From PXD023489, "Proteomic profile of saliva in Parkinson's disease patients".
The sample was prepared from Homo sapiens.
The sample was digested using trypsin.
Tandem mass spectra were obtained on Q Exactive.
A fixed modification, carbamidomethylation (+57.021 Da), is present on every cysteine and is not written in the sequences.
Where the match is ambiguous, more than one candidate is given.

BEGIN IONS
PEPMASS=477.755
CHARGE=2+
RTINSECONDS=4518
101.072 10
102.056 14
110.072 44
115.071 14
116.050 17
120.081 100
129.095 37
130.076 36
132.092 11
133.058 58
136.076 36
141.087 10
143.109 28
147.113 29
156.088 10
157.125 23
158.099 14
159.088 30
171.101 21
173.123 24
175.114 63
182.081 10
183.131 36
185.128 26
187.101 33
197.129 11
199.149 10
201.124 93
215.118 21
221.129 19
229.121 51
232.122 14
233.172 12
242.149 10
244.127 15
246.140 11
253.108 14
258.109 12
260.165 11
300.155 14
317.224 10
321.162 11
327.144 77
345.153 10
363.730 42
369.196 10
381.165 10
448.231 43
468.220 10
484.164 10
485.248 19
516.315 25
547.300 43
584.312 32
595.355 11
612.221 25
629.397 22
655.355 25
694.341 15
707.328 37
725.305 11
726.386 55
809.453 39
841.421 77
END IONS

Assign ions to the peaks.
y3 485.248 | y4 584.312 | y5 655.355 | y6 726.386 | y7 841.421 | b2 229.121 | b3 300.155 | y2-NH3 321.162 | y3-NH3 468.220 | a2 201.124 | internal AAV 242.149 | internal DAA 258.109 | immonium F 120.081 | immonium Y 136.076

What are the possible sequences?
1. IDAAVFYR (99%)

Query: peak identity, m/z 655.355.
The peak at m/z 655.355 belongs to y5, i.e. the last 5 residues (AVFYR), charge 1+.